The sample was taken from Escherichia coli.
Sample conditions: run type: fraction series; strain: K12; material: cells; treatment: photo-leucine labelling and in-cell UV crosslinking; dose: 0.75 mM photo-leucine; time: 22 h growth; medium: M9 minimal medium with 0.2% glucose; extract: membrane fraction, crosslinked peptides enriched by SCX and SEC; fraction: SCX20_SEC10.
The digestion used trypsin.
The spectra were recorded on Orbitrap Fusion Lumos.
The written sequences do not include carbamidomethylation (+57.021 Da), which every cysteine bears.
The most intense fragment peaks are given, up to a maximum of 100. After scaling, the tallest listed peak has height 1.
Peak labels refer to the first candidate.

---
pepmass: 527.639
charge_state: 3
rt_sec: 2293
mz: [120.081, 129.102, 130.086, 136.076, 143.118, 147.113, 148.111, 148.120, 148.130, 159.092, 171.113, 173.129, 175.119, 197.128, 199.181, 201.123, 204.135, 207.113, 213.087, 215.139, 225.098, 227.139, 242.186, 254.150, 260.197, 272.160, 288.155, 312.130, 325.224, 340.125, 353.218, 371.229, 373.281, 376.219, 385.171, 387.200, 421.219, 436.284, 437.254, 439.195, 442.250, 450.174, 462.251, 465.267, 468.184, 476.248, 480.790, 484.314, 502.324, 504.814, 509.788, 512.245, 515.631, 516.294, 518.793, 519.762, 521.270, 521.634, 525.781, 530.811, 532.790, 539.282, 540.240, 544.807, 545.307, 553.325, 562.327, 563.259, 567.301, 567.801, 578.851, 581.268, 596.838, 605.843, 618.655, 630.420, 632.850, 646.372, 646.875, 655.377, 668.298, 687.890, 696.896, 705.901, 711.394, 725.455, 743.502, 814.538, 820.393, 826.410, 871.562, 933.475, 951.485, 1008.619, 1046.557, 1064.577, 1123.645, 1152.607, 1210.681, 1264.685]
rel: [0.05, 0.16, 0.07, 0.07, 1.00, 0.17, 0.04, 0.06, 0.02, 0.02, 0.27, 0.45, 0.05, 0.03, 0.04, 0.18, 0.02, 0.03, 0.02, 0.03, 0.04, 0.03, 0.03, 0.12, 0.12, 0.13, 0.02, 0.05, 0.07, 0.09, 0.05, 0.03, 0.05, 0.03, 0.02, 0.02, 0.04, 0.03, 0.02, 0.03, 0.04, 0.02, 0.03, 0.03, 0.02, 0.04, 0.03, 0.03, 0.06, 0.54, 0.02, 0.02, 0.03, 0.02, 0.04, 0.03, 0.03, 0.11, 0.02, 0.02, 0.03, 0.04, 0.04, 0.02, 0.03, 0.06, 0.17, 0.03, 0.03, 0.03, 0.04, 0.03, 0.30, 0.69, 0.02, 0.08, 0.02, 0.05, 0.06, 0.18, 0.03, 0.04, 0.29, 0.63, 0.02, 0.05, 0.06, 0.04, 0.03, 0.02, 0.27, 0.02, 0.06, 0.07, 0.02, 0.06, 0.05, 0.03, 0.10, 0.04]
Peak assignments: 147.11 = y1, 260.20 = y2, 373.28 = y3, 502.32 = y4, 630.42 = y5, 743.50 = y6, 814.54 = y7, 871.56 = y8, 436.28 = y8 2+, 1008.62 = y9, 504.81 = y9 2+, 1123.65 = y10, 562.33 = y10 2+, 1210.68 = y11, 605.84 = y11 2+, 655.38 = y12 2+, 437.25 = y12 3+, 705.90 = y13 2+, 171.11 = b2, 272.16 = b3, 371.23 = b4, 951.49 = b10, 476.25 = b10 2+, 129.10 = y1-H2O, 130.09 = y1-NH3, 242.19 = y2-H2O, 484.31 = y4-H2O, 553.33 = y10-H2O 2+, 596.84 = y11-H2O 2+, 646.37 = y12-H2O 2+, 696.90 = y13-H2O 2+, 254.15 = b3-H2O, 353.22 = b4-H2O, 820.39 = b9-H2O, 933.48 = b10-H2O, 143.12 = a2, 521.63 = precursor-H2O 3+, 173.13 = int TV-CO, 197.13 = int IT-H2O, 201.12 = int TV, 215.14 = int IT, 288.16 = int TVS, 340.13 = int SDH, 439.20 = int VSDH, 646.88 = y12-H2O 2+ M+1
Interpretation: GITVSDHGAIKELIK (prob. 99%)
Chemical formula: C70H121N19O22
Monoisotopic mass: 1579.8934 Da
Share of listed intensity explained: 79%
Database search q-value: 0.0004
Source protein: Periplasmic beta-glucosidase (bglX, P33363)
Observed mass: 1579.895 Da
Order not fixed by the main ion series: G1-I2